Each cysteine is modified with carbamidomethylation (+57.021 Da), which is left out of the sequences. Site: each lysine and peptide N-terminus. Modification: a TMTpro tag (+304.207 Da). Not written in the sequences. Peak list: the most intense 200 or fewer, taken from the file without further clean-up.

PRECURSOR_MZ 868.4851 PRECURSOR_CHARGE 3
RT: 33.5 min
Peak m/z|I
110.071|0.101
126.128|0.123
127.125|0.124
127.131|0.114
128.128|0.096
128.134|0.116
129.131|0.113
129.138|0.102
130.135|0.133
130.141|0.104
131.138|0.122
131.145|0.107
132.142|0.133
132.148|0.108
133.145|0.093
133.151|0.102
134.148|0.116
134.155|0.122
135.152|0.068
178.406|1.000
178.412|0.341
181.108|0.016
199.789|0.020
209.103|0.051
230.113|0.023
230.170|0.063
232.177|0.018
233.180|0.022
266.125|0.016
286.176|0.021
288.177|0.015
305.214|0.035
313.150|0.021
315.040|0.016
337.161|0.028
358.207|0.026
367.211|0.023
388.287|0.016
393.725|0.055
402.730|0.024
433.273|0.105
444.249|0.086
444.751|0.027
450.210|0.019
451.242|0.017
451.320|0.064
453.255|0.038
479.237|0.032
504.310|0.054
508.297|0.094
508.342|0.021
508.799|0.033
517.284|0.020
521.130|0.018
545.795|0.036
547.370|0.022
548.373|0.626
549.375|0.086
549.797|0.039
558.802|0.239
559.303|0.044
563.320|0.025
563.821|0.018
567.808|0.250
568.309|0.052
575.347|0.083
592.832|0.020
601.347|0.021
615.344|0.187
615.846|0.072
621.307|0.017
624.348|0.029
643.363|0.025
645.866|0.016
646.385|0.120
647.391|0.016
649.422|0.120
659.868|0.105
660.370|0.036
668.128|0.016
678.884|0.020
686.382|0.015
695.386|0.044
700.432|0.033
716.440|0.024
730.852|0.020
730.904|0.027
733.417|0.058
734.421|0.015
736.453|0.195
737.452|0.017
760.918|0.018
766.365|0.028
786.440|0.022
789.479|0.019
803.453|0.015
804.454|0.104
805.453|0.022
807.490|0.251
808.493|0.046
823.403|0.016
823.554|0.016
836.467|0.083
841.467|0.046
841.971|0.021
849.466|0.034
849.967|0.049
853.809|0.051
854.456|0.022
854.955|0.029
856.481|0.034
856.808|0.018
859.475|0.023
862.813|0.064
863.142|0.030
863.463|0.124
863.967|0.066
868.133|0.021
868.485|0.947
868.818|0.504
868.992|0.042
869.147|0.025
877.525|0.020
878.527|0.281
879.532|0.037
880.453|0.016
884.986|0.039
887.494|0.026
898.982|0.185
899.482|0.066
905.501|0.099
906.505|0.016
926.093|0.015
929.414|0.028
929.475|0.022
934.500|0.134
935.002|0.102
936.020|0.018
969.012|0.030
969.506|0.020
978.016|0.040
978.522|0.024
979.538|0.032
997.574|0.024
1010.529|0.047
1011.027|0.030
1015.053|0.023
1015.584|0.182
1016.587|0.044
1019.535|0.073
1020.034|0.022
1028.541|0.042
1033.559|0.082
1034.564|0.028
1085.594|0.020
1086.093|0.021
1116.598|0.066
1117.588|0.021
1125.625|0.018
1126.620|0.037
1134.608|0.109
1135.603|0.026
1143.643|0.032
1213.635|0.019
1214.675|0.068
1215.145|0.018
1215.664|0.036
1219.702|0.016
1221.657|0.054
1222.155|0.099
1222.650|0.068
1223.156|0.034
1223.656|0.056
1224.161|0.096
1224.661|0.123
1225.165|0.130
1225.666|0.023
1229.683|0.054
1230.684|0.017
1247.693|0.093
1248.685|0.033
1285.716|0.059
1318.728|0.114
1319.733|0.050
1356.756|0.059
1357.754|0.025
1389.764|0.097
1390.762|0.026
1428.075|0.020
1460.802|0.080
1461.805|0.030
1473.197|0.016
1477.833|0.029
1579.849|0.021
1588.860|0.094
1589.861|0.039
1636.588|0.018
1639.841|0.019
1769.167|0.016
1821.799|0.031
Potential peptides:
- QAAASATQTIAAAQHAASTPK (0.99)
Formula: C99[13C]14H189N29[15N]4O36
Mass error: +0.4 ppm
Backbone bonds with an ion: 20 of 20
Protein: Talin-1 (TLN1, Q9Y490)
Residues: 923-943
Measured neutral mass: 2602.433 Da
Fragment ions:
  110.07 immonium H
  126.13 tag reporter
  127.13 tag reporter
  127.13 tag reporter
  128.13 tag reporter
  128.13 tag reporter
  129.13 tag reporter
  129.14 tag reporter
  130.14 tag reporter
  130.14 tag reporter
  131.14 tag reporter
  131.15 tag reporter
  132.14 tag reporter
  132.15 tag reporter
  133.15 tag reporter
  133.15 tag reporter
  134.15 tag reporter
  134.16 tag reporter
  135.15 tag reporter
  181.11 int(HA-CO)
  209.10 int(HA)
  230.11 int(TQ)
  266.13 int(QH)
  286.18 int(TIA)
  305.21 tag ion
  337.16 int(AQH)
  433.27 b1+
  444.25 int(TQTI)
  451.32 y1+
  504.31 b2+
  508.30 y7++
  508.80 y7++ isotope
  548.37 y2+
  549.38 y2+ isotope
  563.32 y8-H2O++
  563.82 y8-H2O++ isotope
  575.35 b3+
  643.36 y10++
  646.39 b4+
  647.39 b4+ isotope
  649.42 y3+
  678.88 y11++
  733.42 b5+
  734.42 b5+ isotope
  736.45 y4+
  737.45 y4+ isotope
  786.44 b6-H2O+
  789.48 y5-H2O+
  804.45 b6+
  805.45 b6+ isotope
  807.49 y5+
  808.49 y5+ isotope
  841.47 y14-NH3++
  841.97 y14-NH3++ isotope
  854.46 b15-H2O++
  854.96 b15-NH3++
  862.81 prec-NH3+++
  863.14 prec-NH3+++ isotope
  863.46 b15++
  863.97 b15++ isotope
  868.49 prec+++
  868.82 prec+++ isotope
  869.15 prec+++ 2nd isotope
  878.53 y6+
  879.53 y6+ isotope
  887.49 b7-H2O+
  898.98 b16++
  899.48 b16++ isotope
  905.50 b7+
  906.51 b7+ isotope
  934.50 b17++
  935.00 b17++ isotope
  936.02 y16++
  969.01 b18-H2O++
  969.51 b18-H2O++ isotope
  978.02 b18++
  978.52 b18++ isotope
  979.54 y17++
  997.57 y7-H2O+
  1015.05 y18++
  1015.58 y7+
  1016.59 y7+ isotope
  1019.54 b19-H2O++
  1020.03 b19-H2O++ isotope
  1028.54 b19++
  1033.56 b8+
  1034.56 b8+ isotope
  1116.60 b9-H2O+
  1125.63 y8-H2O+
  1126.62 y8-NH3+
  1134.61 b9+
  1135.60 b9+ isotope
  1143.64 y8+
  1214.68 y9+
  1219.70 a10+
  1229.68 b10-H2O+
  1230.68 b10-H2O+ isotope
  1247.69 b10+
  1285.72 y10+
  1318.73 b11+
  1319.73 b11+ isotope
  1356.76 y11+
  1357.75 y11+ isotope
  1389.76 b12+
  1390.76 b12+ isotope
  1460.80 b13+
  1461.81 b13+ isotope
  1588.86 b14+
  1589.86 b14+ isotope

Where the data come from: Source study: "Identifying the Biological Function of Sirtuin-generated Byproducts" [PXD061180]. Sampled organism(s): Homo sapiens. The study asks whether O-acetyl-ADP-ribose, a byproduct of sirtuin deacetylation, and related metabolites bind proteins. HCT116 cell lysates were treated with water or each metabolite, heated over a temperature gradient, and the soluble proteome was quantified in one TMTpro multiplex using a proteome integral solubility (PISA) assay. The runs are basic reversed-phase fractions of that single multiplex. Conditions of this sample: strain: HCT116; material: cell lysate; extract: soluble fraction after 48-58 °C heat gradient; multiplexed treatments: water control, O-acetyl-ADP-ribose, ADP-ribose, nicotinamide, NAD, AMP (1 mM each). Proteins were proteolysed with trypsin. Acquired on Orbitrap Fusion Lumos with HCD.